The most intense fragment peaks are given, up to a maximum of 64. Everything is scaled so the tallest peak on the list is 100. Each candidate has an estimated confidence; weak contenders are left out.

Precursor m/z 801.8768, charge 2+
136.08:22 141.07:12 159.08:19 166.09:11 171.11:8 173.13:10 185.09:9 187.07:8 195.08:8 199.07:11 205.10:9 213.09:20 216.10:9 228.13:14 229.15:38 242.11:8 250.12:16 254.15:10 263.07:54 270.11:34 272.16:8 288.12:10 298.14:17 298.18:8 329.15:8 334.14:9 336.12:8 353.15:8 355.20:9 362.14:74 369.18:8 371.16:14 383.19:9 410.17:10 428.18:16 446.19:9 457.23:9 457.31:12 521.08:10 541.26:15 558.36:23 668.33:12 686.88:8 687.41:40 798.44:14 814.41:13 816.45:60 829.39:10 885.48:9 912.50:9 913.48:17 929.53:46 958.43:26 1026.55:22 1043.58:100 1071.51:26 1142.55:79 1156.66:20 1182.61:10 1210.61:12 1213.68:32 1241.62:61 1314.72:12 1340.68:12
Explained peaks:
  1142.55 y9
  362.14 b3
  1241.62 y10
  263.07 b2
  958.43 y7
  1071.51 y8
  136.08 immonium Y
  298.14 b3-CH4SO
  1340.68 y11
  1210.61 b11-CH4SO
  199.07 b2-CH4SO
  166.09 y1
  829.39 y6
  334.14 a3
  457.23 b8-NH3++
  329.15 y2
Proposed sequence: M(ox)DVVAIERTNEYF, 99%
PTMs: oxidation on M1
Calculated mass: 1601.7396 Da
Intensity explained: 35%
Bond coverage: 8 of 12
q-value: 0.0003
From protein: Small ribosomal subunit protein eS4 (rps-4, Q9N3X2)
Location: 86-98
Observed mass: 1601.739 Da

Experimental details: Sample: Caenorhabditis elegans. Sample conditions: strain: syp-4::ha(ie29); gfp::cosa-1(meIs8); genotype: HA-tagged SYP-4, GFP-tagged COSA-1; material: meiotic nuclei from germline; time: young adult (48 hours after L1); medium: peptone-enriched nematode growth medium with E. coli OP50; treatment: bait: anti-HA antibody (SYP-4::HA); extract: anti-HA immunoprecipitation, in-gel digestion. Proteins were subjected to digestion with chymotrypsin.